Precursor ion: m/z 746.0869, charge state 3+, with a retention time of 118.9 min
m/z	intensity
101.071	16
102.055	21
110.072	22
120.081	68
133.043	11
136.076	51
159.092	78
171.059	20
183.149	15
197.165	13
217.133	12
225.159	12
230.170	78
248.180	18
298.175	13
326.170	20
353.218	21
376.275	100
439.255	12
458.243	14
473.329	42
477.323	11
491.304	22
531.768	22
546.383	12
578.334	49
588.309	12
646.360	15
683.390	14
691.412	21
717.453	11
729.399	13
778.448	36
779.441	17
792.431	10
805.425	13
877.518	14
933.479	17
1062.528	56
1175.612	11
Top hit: [+229.1629]-DSITTWEILAVSLSDK[+229.1629]
Chance of being right: 99%
Modified residues: a TMT 6/10/11-plex tag on the N-terminus and a TMT 6/10/11-plex tag on K16 | Chemical formula: C95[13C]8H168N20[15N]2O32 | Calculated mass: 2235.2404 Da | Mass error: -0.7 ppm | Matched intensity: 51% | Backbone bonds with an ion: 10 of 15 | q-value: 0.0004 | Organism: Bos taurus | Precursor neutral mass: 2235.239 Da | Order taken from the database: D1-T4, T5-W6, L9-A10
Annotation: imm. E at 102.055, imm. W at 159.092, intact tag at 230.170, y1 at 376.275, y2 at 491.304, y3 at 578.334, b4 at 646.360, y4 at 691.412, b5-H2O at 729.399, y5 at 778.448, y6 at 877.518, b6 at 933.479, b7 at 1062.528, b8 at 1175.612

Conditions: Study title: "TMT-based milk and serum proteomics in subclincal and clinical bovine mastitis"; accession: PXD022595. Sample: Bos taurus. The digest was prepared with trypsin. The data come from Q Exactive.